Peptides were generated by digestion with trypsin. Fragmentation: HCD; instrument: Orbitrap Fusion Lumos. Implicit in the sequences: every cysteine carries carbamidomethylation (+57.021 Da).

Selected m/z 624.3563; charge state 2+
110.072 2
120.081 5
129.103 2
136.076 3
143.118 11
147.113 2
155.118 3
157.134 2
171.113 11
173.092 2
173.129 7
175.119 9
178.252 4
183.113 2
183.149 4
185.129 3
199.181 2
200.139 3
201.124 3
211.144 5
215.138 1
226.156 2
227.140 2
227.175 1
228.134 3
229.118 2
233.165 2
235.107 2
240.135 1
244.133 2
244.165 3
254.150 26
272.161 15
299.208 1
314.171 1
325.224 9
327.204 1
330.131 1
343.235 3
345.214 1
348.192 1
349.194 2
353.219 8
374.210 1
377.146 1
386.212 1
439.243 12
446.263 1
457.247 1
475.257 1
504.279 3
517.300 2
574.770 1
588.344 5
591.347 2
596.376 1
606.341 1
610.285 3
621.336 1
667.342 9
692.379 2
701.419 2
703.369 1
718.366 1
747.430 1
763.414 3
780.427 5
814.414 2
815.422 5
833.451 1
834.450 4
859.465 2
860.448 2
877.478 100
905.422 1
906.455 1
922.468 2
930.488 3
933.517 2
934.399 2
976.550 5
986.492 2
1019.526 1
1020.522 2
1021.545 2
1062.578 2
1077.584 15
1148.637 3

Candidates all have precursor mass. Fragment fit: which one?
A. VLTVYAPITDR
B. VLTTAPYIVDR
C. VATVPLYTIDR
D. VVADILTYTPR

Candidate C, VATVPLYTIDR. For the b and y ions, the match counts are 3 for A, 3 for B, 10 for C and 3 for D.

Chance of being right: 99%
Annotation:
mz,ion
175.119,y1
504.279,y4
667.342,y5
780.427,y6
877.478,y7
439.243,y7 2+
976.550,y8
1148.637,y10
171.113,b2
272.161,b3
859.465,y7-H2O
860.448,y7-NH3
254.150,b3-H2O
353.219,b4-H2O
143.118,a2
244.165,a3
173.092,int AT
173.129,int TV-CO
183.113,int TV-H2O
183.149,int PL-CO
201.124,int TV
211.144,int PL
215.138,int TI
229.118,int ID
374.210,int PLY
475.257,int PLYT
588.344,int PLYTI
703.369,int PLYTID
136.076,Imm-Y